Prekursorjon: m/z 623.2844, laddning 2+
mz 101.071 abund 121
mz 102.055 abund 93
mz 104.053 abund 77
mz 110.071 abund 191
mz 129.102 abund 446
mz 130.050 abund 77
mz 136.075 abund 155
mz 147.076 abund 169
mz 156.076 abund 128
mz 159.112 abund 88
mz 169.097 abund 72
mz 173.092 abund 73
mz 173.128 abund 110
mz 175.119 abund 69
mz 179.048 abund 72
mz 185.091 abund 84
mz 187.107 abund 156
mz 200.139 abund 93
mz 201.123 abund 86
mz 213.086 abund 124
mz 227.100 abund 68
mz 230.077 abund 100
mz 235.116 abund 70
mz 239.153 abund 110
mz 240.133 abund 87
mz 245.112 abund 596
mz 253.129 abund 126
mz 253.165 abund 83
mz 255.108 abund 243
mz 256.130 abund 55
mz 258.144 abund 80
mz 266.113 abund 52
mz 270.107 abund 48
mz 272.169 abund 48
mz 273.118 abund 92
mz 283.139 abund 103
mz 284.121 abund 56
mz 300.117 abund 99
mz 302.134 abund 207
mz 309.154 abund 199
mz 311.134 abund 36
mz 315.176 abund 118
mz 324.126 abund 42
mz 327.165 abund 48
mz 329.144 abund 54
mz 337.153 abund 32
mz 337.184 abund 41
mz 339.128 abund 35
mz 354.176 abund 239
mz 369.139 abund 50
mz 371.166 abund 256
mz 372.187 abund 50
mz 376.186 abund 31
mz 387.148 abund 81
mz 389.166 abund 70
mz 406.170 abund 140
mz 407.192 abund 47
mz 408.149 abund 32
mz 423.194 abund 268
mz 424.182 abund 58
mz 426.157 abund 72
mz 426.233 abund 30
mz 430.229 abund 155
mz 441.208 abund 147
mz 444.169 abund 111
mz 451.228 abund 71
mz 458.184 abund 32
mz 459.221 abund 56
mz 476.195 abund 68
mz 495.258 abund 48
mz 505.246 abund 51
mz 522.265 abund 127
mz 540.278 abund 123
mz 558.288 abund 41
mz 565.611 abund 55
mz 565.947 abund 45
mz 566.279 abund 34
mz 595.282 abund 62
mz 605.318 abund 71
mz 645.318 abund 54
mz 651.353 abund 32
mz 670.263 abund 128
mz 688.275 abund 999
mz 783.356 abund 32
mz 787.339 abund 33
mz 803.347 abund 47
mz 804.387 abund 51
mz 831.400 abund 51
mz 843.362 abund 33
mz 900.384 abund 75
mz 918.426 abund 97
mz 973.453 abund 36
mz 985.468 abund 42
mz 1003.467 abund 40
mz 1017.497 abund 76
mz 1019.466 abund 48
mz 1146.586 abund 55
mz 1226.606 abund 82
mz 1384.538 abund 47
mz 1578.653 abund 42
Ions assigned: y(2) +PE (245.11), y(3) +G (302.13), y(4) +S (389.17), y(5) +S (476.20), y(7) +PD (688.28), y(8) +V (787.34), y(10) +VS (973.45), b(3) +NAS (273.12), b(4) +V (372.19), b(5) +S (459.22), b(6) +V (558.29), y(1)-H2O (130.05), y(2)-H2O (227.10), y(3)-H2O (284.12), y(5)-H2O (458.18), y(7)-H2O (670.26), b(3)-H2O (255.11), b(4)-H2O (354.18), b(5)-H2O (441.21), b(6)-H2O (540.28), ASV-H2O internal (240.13), ASV internal (258.14), PDS internal (300.12), SSGP internal (329.14), PDSS internal (387.15), PDSSG internal (444.17), immonium E (102.06)
Interpretation: NASVSVPDSSGPE (firm)
Molecular formula: C50H80N14O23
Calculated mass: 1244.5521 Da
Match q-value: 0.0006
Observed mass: 1244.554 Da

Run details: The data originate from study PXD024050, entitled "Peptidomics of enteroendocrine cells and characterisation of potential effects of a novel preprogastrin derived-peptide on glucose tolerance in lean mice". Source species: Mus musculus. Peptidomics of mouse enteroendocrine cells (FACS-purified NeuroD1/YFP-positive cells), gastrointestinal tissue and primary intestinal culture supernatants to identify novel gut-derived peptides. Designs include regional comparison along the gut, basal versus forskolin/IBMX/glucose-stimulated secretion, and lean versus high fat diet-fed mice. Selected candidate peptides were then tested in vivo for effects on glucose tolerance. The samples were not digested with a protease. MS instrument: Q Exactive.